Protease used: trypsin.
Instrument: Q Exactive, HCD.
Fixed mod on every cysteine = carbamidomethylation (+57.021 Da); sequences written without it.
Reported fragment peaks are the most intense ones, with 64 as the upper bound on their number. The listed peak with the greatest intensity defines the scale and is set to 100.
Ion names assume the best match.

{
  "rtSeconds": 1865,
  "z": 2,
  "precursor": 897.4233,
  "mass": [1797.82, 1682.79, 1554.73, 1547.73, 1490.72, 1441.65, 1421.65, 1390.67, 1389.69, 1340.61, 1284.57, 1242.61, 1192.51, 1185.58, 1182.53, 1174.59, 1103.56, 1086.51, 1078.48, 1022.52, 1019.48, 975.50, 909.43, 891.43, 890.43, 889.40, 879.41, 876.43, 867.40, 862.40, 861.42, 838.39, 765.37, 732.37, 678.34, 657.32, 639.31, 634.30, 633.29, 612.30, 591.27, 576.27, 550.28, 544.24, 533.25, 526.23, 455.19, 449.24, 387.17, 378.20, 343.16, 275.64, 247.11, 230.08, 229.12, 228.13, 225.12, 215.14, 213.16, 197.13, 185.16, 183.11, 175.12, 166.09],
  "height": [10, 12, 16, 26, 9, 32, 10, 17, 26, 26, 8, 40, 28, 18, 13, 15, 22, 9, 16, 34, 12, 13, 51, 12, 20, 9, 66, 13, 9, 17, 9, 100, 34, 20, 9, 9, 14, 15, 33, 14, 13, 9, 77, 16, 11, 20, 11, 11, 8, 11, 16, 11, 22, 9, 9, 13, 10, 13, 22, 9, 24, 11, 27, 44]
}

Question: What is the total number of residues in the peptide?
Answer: Peptide length = 17 residues.

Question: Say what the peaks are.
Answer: {"y4": 378.20, "y5": 449.24, "y6": 612.30, "y8": 838.39, "y9": 909.43, "y10": 1022.52, "y11": 1185.58, "y12": 1242.61, "y13": 1389.69, "y14": 1490.72, "y15": 1547.73, "b2": 247.11, "b11": 1182.53, "y9-H2O": 891.43, "y15-H2O 2+": 765.37, "b2-CH4SO": 183.11, "b4-H2O": 387.17, "b6-H2O": 591.27, "b8-H2O": 867.40}

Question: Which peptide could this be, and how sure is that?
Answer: VM[+15.9949]GTFGYLAPEYASSGK [secure, 99%]

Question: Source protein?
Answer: non-specific serine/threonine protein kinase (LOC104248054, A0A1U7YTK7, Nicotiana sylvestris), residues 521 to 537; the same sequence is also encoded elsewhere (other genes: 16).

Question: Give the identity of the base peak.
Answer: The peak at m/z 838.39 is the ion y8, which here means the last 8 residues (PEYASSGK), charge 1+.

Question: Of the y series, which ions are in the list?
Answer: y4, y5, y6, y8, y9, y10, y11, y12, y13, y14 and y15.